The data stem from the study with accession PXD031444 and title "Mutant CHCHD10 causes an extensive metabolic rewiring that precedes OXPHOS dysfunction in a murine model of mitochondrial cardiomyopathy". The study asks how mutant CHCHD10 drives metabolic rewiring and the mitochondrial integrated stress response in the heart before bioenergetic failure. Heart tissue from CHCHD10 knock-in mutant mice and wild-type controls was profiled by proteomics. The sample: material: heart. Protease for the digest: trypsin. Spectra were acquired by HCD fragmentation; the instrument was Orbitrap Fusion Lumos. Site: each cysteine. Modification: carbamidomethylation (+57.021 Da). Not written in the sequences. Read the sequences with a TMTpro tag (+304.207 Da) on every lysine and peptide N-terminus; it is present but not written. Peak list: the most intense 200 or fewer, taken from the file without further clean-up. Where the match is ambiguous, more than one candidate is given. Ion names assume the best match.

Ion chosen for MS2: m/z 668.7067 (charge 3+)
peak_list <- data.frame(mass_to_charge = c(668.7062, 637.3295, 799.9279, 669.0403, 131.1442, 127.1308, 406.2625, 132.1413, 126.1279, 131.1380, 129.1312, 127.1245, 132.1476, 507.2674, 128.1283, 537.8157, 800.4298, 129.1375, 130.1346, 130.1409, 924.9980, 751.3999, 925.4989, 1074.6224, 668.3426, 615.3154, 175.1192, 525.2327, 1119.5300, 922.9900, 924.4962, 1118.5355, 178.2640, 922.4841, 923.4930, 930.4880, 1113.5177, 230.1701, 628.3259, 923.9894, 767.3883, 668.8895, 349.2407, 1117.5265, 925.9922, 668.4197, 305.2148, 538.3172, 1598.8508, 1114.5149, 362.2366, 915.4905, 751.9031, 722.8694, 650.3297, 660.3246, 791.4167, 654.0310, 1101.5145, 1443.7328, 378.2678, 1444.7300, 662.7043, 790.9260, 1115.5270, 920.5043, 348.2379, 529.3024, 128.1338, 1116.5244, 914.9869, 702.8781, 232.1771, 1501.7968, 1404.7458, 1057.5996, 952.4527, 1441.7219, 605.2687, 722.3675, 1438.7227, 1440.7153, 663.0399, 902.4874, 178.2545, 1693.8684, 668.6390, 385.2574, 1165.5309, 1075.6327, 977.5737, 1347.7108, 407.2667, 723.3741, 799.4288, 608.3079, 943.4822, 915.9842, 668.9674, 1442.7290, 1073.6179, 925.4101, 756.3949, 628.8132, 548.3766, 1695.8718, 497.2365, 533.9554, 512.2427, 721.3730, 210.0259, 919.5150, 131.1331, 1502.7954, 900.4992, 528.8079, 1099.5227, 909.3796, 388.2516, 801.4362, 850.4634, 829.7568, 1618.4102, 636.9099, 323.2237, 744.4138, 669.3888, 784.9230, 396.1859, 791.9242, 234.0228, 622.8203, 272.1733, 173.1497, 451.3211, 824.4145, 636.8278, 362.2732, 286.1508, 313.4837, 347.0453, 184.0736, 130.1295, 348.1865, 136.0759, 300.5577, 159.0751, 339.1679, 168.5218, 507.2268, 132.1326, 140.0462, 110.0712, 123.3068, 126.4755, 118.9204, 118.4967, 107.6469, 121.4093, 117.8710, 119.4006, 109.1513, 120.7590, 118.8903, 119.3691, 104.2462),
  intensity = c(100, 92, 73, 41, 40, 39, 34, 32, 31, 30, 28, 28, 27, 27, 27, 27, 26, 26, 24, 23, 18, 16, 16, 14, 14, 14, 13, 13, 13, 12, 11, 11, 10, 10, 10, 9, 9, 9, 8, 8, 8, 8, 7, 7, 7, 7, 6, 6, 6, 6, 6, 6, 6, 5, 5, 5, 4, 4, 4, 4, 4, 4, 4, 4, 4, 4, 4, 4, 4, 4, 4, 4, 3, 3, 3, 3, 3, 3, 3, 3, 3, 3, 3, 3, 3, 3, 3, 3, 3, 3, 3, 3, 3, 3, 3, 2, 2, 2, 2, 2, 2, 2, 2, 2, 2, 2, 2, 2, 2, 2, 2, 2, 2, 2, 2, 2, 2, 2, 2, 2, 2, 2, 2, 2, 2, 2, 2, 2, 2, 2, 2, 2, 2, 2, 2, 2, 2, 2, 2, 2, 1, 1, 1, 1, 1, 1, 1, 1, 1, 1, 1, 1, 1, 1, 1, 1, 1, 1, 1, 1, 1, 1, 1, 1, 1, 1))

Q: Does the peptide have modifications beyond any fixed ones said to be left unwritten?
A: No modifications to list.

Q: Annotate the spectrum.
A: 668.7062 = p+++, 799.9279 = y13++, 669.0403 = p+++ 13C, 131.1442 = tag reporter, 127.1308 = tag reporter, 406.2625 = b1, 132.1413 = tag reporter, 126.1279 = tag reporter, 131.1380 = tag reporter, 129.1312 = tag reporter, 127.1245 = tag reporter, 132.1476 = tag reporter, 128.1283 = tag reporter, 537.8157 = y7++, 800.4298 = y13++ 13C, 129.1375 = tag reporter, 130.1346 = tag reporter, 130.1409 = tag reporter, 751.3999 = y12++, 1074.6224 = y7, 175.1192 = y1, 525.2327 = int. PPGSGE, 930.4880 = b7, 305.2148 = whole tag, 538.3172 = y7++ 13C, 1598.8508 = y13, 915.4905 = b13++, 751.9031 = y12++ 13C, 791.4167 = y13-NH3++, 378.2678 = a1, 662.7043 = p-H2O+++, 790.9260 = y13-H2O++, 529.3024 = y7-NH3++, 128.1338 = tag reporter, 702.8781 = y11++, 1501.7968 = y12, 1404.7458 = y11, 1057.5996 = y7-NH3, 663.0399 = p-H2O+++ 13C, 902.4874 = a7, 1075.6327 = y7 13C, 977.5737 = y6, 1347.7108 = y10, 407.2667 = b1 13C, 915.9842 = b13++ 13C, 131.1331 = tag reporter, 1502.7954 = y12 13C, 528.8079 = y7-H2O++, 744.4138 = b5, 396.1859 = int. PPGSG, 791.9242 = y13-NH3++ 13C, 286.1508 = y2-H2O, 130.1295 = tag reporter, 339.1679 = int. PPGS

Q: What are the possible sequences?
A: TPPGSGEPPKSGER (confidence 99%)

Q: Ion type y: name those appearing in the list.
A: y1, y6, y7, y10, y11, y12 and y13.

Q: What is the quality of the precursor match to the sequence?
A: +2.5 ppm, based on a calculated m/z of 668.7050.